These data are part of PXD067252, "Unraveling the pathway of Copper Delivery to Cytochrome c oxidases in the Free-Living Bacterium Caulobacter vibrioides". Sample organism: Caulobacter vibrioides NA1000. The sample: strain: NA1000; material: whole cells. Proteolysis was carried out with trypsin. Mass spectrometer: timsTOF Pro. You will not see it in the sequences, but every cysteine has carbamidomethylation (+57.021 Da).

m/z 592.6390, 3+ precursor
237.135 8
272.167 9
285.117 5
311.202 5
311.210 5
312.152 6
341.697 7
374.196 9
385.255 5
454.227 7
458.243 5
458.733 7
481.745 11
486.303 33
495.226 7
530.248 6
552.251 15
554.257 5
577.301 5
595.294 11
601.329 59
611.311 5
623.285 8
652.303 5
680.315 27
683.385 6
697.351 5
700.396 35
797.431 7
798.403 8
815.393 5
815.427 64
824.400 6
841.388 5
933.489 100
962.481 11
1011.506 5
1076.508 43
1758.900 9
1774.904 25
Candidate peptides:
1. HVGSNGAGLS(-h2o)VDVDTIPR (85%)
2. none of these (15%)
Modifications: dehydration on S10
Monoisotopic mass: 1774.8962 Da
Precursor mass error: -0.6 ppm
Bonds covered: 11 of 17
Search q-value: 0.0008
Protein match: TonB-dependent outer membrane receptor ChvT (chvT, A0A0H3CCA6)
Location: 129-146
Stretches of unproven order: H1-V2, G3-N5, L9-V11, P17-R18
Explained peaks:
ion	m/z
y2	272.167
y3	385.255
y4	486.303
y5	601.329
y6	700.396
y7	815.427
b2	237.135
b5	495.226
b6	552.251
b7	623.285
b7++	312.152
b8	680.315
b12	1076.508
y6-NH3	683.385
y6-H2O++	341.697
y7-NH3	798.403
b12-NH3++	530.248
a7	595.294